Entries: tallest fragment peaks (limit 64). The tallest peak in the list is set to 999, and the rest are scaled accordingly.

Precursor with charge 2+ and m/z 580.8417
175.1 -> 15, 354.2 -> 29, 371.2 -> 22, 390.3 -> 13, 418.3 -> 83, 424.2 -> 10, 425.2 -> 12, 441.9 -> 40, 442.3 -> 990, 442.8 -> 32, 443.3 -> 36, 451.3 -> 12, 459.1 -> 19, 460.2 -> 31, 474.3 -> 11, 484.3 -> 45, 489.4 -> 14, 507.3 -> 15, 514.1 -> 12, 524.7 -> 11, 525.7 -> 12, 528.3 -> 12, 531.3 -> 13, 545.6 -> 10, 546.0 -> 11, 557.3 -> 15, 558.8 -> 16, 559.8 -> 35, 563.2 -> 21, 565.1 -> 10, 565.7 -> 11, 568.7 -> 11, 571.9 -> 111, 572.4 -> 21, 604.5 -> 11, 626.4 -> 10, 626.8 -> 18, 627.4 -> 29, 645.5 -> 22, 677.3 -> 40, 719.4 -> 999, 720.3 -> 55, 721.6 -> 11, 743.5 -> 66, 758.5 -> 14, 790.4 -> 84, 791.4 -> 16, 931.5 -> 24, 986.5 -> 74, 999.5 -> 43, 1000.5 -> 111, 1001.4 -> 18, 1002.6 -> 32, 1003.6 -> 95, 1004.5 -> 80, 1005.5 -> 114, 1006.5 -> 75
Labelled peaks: {"371.2": "y3", "442.3": "y4", "743.5": "y6", "418.3": "b1", "719.4": "b3", "790.4": "b4", "986.5": "b6", "354.2": "y3-NH3", "571.9": "precursor-H2O++", "720.3": "b3 13C", "791.4": "b4 13C"}
Best hit: (tmtpro)-LWDAPVR - 99%
Modifications: a TMTpro tag on the N-terminus
Formula: C48[13C]7H86N12[15N]2O13
Bond coverage: 4 of 6
Source protein: phosphoenolpyruvate--glycerone phosphotransferase (KY5_0811, A0A291Q277)
Taxon: Streptomyces formicae
Order taken from the database: W2-D3, P5-V6

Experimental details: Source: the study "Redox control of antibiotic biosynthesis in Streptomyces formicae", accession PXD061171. Sample from Streptomyces formicae. Sample conditions: material: whole-cell biomass; medium: SFM agar; time: 5 days growth. Cleavage enzyme: trypsin. Instrument: Orbitrap Eclipse, CID. Expect fragment mass errors of up to 0.5 m/z.